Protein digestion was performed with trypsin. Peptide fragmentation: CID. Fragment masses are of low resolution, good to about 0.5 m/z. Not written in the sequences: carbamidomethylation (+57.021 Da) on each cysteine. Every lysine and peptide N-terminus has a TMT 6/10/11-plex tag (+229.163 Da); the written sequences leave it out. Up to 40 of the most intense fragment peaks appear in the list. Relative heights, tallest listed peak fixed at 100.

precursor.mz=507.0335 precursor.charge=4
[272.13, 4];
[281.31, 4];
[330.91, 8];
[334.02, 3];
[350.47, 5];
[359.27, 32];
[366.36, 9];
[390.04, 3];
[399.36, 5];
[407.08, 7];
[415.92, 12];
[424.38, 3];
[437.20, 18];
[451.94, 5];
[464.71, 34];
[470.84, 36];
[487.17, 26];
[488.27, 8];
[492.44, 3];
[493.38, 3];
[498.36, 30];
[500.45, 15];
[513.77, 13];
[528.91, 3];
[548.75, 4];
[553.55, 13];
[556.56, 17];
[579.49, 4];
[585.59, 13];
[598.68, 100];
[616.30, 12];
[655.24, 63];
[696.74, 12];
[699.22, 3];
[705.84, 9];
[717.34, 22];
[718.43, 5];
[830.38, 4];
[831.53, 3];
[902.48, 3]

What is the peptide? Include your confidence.
GHHVLEPPVITEQSPR 0.99

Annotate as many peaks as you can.
| m/z | ion |
|---|---|
| 272.13 | y2 |
| 359.27 | y3 |
| 487.17 | y4 |
| 616.30 | y5 |
| 717.34 | y6 |
| 830.38 | y7 |
| 415.92 | y7²⁺ |
| 424.38 | b2 |
| 281.31 | b3²⁺ |
| 330.91 | b4²⁺ |
| 902.48 | b6 |
| 451.94 | b6²⁺ |
| 500.45 | b7²⁺ |
| 548.75 | b8²⁺ |
| 366.36 | b8³⁺ |
| 598.68 | b9²⁺ |
| 655.24 | b10²⁺ |
| 437.20 | b10³⁺ |
| 705.84 | b11²⁺ |
| 470.84 | b11³⁺ |
| 556.56 | b13³⁺ |
| 585.59 | b14³⁺ |
| 553.55 | y10-H2O²⁺ |
| 513.77 | y9²⁺ or b12³⁺ |
| 488.27 | y4 iso1 |
| 718.43 | y6 iso1 |
| 831.53 | y7 iso1 |